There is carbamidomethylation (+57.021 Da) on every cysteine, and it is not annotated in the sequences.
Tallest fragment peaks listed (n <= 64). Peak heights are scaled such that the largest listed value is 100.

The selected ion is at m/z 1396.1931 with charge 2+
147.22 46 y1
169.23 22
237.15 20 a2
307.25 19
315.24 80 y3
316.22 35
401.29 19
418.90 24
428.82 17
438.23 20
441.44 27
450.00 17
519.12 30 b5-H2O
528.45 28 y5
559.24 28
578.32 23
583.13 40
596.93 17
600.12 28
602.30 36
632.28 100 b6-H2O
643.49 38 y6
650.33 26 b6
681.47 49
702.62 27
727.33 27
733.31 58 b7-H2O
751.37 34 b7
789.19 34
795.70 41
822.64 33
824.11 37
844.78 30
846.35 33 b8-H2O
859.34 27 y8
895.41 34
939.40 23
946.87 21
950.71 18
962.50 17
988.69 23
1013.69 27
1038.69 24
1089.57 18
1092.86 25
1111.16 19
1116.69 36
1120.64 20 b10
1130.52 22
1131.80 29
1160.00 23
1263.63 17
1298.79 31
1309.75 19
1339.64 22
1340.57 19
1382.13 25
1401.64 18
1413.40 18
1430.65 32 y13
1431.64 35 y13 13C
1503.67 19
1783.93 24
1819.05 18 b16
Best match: TYNASITLQQQLNELTNSEDNVPAK (0.90)
Molecular formula: C118H191N33O45
Theoretical neutral mass: 2790.3672 Da
Error: +1.6 ppm
Backbone bonds with an ion: 10 of 24
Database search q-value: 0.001
From protein: DNA topoisomerase I (top1a, Q1ED17)
Taxon: Danio rerio
Observed mass: 2790.372 Da
Order taken from the database: T1-I6, L8-Q10, Q11-L12, N13-T16, S18-E19, N21-V22, P23-A24

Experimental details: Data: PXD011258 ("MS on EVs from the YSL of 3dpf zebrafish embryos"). Species: Danio rerio. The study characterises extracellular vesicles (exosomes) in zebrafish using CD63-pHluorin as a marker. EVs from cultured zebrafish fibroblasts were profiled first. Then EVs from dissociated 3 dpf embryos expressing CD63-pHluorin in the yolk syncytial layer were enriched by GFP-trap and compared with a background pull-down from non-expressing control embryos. Proteins were proteolysed with trypsin. The peptide ions were fragmented by HCD; the mass spectrometer was LTQ Orbitrap. Fragment tolerance: 0.5 m/z.